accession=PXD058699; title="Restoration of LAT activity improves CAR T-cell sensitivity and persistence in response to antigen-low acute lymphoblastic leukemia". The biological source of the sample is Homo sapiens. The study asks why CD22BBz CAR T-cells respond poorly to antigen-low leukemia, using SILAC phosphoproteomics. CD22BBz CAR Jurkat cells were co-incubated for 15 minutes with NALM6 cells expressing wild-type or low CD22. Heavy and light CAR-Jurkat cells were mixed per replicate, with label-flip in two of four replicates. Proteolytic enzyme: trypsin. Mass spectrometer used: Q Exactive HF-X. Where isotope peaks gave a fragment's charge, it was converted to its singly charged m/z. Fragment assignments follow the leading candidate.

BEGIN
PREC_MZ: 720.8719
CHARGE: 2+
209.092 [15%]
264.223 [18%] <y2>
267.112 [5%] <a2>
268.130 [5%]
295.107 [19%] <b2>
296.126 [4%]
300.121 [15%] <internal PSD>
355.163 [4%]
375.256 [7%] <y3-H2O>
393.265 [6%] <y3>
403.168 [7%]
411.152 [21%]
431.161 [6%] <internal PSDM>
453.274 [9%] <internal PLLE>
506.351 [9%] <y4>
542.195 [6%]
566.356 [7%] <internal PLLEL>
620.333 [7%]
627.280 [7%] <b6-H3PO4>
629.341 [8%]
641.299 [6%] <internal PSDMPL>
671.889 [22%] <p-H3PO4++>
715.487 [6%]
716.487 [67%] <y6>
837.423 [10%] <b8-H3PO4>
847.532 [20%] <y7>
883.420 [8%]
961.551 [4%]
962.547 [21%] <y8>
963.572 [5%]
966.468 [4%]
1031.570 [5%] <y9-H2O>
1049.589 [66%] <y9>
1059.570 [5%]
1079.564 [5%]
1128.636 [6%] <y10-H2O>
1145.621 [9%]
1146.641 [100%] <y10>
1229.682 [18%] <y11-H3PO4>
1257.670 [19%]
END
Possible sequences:
#1 LT(ph)PSDMPLLELK(+4)	99%
Modified residues: phosphorylation on T2 and a SILAC label on K12 | Molecular formula: C61H102[2H]4N13O22PS | Calculated mass: 1439.7285 Da | Matched intensity: 76% | Cleavages seen: 8 of 11 | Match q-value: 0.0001 | Protein match: Activating signal cointegrator 1 complex subunit 2 (ASCC2, Q9H1I8) | Residues: 232-243 | Species: Homo sapiens | Order not shown by the fragments: L1-T2, P7-L8, L11-K12